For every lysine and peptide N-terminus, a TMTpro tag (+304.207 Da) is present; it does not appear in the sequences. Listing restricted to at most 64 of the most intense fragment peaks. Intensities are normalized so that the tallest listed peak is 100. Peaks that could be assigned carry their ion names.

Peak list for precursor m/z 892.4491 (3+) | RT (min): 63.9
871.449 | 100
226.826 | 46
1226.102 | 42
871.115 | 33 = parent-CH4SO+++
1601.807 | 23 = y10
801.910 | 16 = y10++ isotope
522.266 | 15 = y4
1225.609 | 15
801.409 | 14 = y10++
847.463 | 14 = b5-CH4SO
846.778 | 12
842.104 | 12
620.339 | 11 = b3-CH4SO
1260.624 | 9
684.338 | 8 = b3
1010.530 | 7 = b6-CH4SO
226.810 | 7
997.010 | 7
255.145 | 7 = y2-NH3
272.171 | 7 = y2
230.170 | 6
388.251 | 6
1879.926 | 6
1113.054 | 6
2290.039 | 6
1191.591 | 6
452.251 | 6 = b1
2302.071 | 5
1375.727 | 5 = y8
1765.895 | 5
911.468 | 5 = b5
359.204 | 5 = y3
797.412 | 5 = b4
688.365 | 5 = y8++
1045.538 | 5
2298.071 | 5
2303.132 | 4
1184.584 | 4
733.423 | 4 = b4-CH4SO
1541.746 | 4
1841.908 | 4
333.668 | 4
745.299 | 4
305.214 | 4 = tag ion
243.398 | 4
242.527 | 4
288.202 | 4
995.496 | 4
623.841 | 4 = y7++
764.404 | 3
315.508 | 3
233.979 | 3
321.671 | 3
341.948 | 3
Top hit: M(ox)MTLNYPEEKYEYSPR
ID confidence: 95%
Alternatives: none close
Mods: oxidation on M1
Formula: C107[13C]14H185N23[15N]4O36S2
Monoisotopic mass: 2674.3268 Da
Mass error: -0.5 ppm
Bonds covered: 10 of 15
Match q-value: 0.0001
From protein: NADH-quinone oxidoreductase subunit I (nuoI, Q6MIR9)
Protein's organism: Bdellovibrio bacteriovorus
Measured neutral mass: 2674.325 Da
Stretches of unproven order: M2-T3, P7-E8, K10-E12, P15-R16

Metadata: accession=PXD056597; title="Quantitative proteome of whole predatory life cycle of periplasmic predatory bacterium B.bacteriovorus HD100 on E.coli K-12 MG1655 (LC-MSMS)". Sample: Bdellovibrio bacteriovorus HD100. Sample details: strain: HD100 and K-12 MG1655; material: cell pellet; genotype: wild type; medium: Ca/HEPES buffer. Digestion enzyme: trypsin. The instrument used was Orbitrap Fusion Lumos.